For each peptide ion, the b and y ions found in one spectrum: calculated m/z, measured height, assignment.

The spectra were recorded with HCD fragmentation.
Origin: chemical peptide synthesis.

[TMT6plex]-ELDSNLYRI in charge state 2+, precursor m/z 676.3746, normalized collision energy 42
> (132.102, 2) (y1)
> (288.203, 11) (y2)
> (359.213, 50) (b1)
> (451.266, 12) (y3)
> (472.297, 19) (b2)
> (587.324, 74) (b3)
> (610.827, 4) (b8++)
> (674.356, 31) (b4)
> (765.425, 52) (y6)
> (788.399, 100) (b5)
> (880.452, 24) (y7)
> (901.483, 30) (b6)
> (993.536, 11) (y8)
> (1064.546, 14) (b7)

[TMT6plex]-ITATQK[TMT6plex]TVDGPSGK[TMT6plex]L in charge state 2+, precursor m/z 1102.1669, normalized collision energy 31
> (343.254, 8) (b1)
> (444.302, 5) (b2)
> (489.360, 3) (y2)
> (515.339, 4) (b3)
> (546.381, 5) (y3)
> (616.387, 4) (b4)
> (708.927, 14) (b9++)
> (730.466, 5) (y5)
> (744.445, 3) (b5)
> (787.488, 100) (y6)
> (845.001, 3) (y12++)
> (880.520, 4) (y13++)
> (902.514, 11) (y7)
> (931.043, 10) (y14++)
> (1001.583, 5) (y8)
> (1036.620, 19) (b14++)
> (1202.751, 4) (b7)
> (1301.819, 5) (b8)
> (1416.846, 63) (b9)

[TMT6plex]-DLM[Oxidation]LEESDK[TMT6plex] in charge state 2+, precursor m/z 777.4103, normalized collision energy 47
> (345.197, 100) (b1)
> (376.276, 40) (y1)
> (458.281, 33) (b2)
> (491.303, 8) (y2)
> (578.335, 10) (y3)
> (605.317, 3) (b3)
> (707.377, 6) (y4)
> (836.420, 4) (y5)
> (949.504, 2) (y6)

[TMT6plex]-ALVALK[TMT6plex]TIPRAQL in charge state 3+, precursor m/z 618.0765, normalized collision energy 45
> (132.102, 7) (y1)
> (301.207, 100) (b1)
> (414.291, 96) (b2)
> (487.299, 4) (y4)
> (513.360, 75) (b3)
> (527.873, 61) (b6++)
> (578.397, 76) (b7++)
> (584.397, 63) (b4)
> (634.939, 28) (b8++)
> (670.435, 11) (y10++)
> (697.481, 34) (b5)
> (719.969, 17) (y11++)
> (776.511, 7) (y12++)
> (798.483, 21) (y7)
> (1155.786, 9) (b7)
> (1268.825, 8) (y9)
> (1339.862, 13) (y10)

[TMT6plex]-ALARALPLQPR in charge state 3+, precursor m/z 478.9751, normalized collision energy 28
> (175.119, 10) (y1)
> (272.172, 8) (y2)
> (301.207, 3) (b1)
> (305.687, 23) (y5++)
> (321.218, 51) (b4++)
> (356.737, 11) (b5++)
> (400.230, 6) (y3)
> (413.279, 30) (b6++)
> (414.291, 7) (b2)
> (461.805, 4) (b7++)
> (475.798, 3) (y8++)
> (485.328, 9) (b3)
> (511.317, 3) (y9++)
> (513.314, 5) (y4)
> (518.347, 35) (b8++)
> (567.859, 7) (y10++)
> (582.377, 100) (b9++)
> (610.367, 69) (y5)
> (630.903, 6) (b10++)
> (723.451, 10) (y6)
> (794.488, 15) (y7)

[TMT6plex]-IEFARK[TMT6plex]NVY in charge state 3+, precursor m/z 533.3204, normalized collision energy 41
> (182.081, 13) (y1)
> (281.150, 3) (y2)
> (343.254, 31) (b1)
> (423.755, 9) (b5++)
> (472.297, 100) (b2)
> (490.298, 4) (y6++)
> (563.832, 25) (y7++)
> (619.365, 62) (b3)
> (628.353, 27) (y8++)
> (690.402, 28) (b4)
> (752.450, 19) (y4)
> (846.503, 21) (b5)
> (1126.657, 3) (y7)
> (1255.700, 7) (y8)

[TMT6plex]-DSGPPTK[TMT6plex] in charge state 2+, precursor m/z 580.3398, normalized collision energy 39
> (336.218, 15) (y4++)
> (345.197, 100) (b1)
> (376.276, 60) (y1)
> (432.229, 52) (b2)
> (477.323, 20) (y2)
> (489.251, 59) (b3)
> (574.376, 41) (y3)
> (586.303, 30) (b4)
> (671.429, 78) (y4)
> (728.450, 55) (y5)
> (784.404, 21) (b6)
> (815.482, 81) (y6)